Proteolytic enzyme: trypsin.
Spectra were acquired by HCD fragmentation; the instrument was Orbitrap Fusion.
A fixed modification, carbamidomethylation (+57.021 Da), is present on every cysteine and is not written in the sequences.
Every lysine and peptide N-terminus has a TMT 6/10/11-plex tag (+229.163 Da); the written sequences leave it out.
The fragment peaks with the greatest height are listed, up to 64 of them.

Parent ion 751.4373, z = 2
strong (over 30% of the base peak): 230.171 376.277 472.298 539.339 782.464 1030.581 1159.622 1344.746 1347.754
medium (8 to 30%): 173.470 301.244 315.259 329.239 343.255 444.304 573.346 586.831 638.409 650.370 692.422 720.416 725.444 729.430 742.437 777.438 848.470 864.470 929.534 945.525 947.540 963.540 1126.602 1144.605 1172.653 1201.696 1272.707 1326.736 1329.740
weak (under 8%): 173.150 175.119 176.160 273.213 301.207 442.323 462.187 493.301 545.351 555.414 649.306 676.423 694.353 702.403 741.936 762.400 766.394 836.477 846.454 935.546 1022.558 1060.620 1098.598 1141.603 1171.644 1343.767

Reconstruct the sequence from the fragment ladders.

The precursor appears at m/z 751.4373 with charge 2+; its neutral mass is 1500.860 Da.

The y series is read from the C-terminus and starts from water plus a proton (19.018):
y1 376.277: +357.259 = K(+229.16)
y2 539.339: +163.062 = Y
y3 638.409: +99.070 = V
y4 725.444: +87.035 = S
y5 782.464: +57.020 = G
y6 929.534: +147.070 = F
y7 1030.581: +101.047 = T
y8 1159.622: +129.041 = E
Remainder from the last y ion to MH+: 342.25 = L/I with the terminal +229.16

b series, read from the N-terminus, starting from a proton (1.007):
b1 343.255: +342.248 = L/I with the terminal +229.16
b2 472.298: +129.043 = E
b3 573.346: +101.048 = T
b4 720.416: +147.070 = F
b5 777.438: +57.022 = G
b6 864.470: +87.032 = S
b7 963.540: +99.070 = V
b8 1126.602: +163.062 = Y
From: last b ion; to: whole peptide (MH+ - H2O); difference: 357.25 = K(+229.16)

The matched sequence, LETFGSVYK, has a theoretical mass of 1500.859 Da. The steps do not tell L from I, so the letters chosen there are not shown by the ladders.

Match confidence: 0.99
Peak assignments: 230.171 intact tag, 315.259 a(1), 343.255 b(1), 376.277 y(1), 444.304 a(2), 472.298 b(2), 539.339 y(2), 545.351 a(3), 573.346 b(3), 638.409 y(3), 692.422 a(4), 702.403 b(4)-H2O, 720.416 b(4), 725.444 y(4), 742.437 precursor-H2O^2+, 777.438 b(5), 782.464 y(5), 836.477 a(6), 846.454 b(6)-H2O, 864.470 b(6), 929.534 y(6), 935.546 a(7), 945.525 b(7)-H2O, 963.540 b(7), 1030.581 y(7), 1126.602 b(8), 1141.603 y(8)-H2O, 1159.622 y(8)